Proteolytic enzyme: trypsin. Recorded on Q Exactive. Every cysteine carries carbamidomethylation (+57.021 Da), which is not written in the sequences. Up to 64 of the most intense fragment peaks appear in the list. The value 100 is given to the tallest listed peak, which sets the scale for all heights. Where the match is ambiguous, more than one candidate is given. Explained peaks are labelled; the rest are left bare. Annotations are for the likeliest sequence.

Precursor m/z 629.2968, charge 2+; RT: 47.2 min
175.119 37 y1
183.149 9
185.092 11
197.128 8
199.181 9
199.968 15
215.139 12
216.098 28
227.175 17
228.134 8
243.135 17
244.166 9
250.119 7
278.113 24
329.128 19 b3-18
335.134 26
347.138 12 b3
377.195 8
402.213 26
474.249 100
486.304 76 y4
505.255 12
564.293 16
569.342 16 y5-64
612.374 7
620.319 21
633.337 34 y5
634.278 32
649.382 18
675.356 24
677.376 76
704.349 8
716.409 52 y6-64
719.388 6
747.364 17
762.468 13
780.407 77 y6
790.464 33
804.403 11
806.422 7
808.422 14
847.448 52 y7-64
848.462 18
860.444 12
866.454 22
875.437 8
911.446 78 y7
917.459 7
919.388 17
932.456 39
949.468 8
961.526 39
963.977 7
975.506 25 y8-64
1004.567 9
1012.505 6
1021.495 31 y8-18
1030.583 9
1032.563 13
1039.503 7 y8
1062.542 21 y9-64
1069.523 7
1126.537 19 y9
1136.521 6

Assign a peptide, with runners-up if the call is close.
MSQMFM(+15.99)PTLR - high, 99%
Probably co-isolated: RPYFIIGNATTASSDGNNCPAMR [z=4] - 377.195 (y3), 474.249 (y4), 564.293 (b4), 634.278 (y5), 677.376 (b5), 790.464 (b6), 919.388 (y8), 961.526 (b8), 1032.563 (b9)